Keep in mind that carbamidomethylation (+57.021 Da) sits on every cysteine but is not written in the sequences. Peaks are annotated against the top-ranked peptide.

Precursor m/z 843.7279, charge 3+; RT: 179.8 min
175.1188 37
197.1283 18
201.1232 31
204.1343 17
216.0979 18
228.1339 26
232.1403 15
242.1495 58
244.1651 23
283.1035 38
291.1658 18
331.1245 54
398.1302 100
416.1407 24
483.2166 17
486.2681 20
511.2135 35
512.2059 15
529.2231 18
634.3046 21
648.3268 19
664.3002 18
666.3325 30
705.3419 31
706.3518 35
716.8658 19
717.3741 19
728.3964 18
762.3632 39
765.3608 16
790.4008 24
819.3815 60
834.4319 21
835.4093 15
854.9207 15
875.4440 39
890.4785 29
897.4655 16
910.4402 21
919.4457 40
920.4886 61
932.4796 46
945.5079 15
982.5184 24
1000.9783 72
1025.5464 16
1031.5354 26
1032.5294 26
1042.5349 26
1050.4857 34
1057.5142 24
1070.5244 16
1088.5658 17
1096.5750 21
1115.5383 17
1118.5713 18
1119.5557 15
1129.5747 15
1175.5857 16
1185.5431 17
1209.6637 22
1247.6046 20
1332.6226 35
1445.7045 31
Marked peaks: no assignments
Candidate: unknown
Neutral mass: 2528.162 Da

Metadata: Experimental condition: organism: Synechococcus; treatment: cyanophage infection. The protein sample was treated with trypsin for digestion. For these measurements the instrument was Q Exactive and fragmentation was done by HCD.